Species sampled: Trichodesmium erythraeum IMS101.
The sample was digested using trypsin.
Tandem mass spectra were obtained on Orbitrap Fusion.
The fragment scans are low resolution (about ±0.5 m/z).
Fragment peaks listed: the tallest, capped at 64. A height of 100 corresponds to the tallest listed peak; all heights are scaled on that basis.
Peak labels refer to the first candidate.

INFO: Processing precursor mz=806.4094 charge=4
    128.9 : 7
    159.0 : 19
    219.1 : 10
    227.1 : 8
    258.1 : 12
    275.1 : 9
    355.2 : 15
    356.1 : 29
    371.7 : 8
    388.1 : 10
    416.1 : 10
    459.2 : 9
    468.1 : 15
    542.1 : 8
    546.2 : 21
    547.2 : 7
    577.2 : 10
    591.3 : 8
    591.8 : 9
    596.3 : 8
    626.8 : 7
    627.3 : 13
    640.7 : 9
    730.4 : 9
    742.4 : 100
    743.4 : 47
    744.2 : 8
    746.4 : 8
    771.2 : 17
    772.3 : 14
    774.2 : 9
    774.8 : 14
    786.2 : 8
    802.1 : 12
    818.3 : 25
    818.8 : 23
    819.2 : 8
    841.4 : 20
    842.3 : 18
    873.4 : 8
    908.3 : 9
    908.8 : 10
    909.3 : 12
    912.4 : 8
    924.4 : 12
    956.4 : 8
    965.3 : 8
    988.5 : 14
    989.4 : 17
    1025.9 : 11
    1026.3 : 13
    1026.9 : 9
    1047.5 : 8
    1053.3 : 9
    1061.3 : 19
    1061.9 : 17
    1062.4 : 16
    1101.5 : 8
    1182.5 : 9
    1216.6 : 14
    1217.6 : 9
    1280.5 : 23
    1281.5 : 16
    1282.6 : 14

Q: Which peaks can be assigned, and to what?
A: 742.4 y7 | 743.4 y7 iso1 | 356.1 b3 | 818.3 b14++ | 1280.5 b11 or b23-H2O++ | 546.2 y5 | 841.4 y8 | 159.0 Imm-W | 1061.3 b19++ | 468.1 b4-NH3 | 988.5 y9 | 627.3 y6-H2O | 802.1 p-H2O++++ | 258.1 y2-NH3 | 1025.9 b18++ | 388.1 y3 | 591.8 b10++ | 459.2 y4 | 275.1 y2 | 1182.5 b21-H2O++ | 640.7 b11++ | 956.4 y26+++ | 1101.5 y10 | 371.7 y7++ | 547.2 y5 iso1

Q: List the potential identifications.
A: VKQELM[+15.9949]EHGLVPEEWGGDAIM[+15.9949]VPVSAIQK
Estimated confidence: 0.99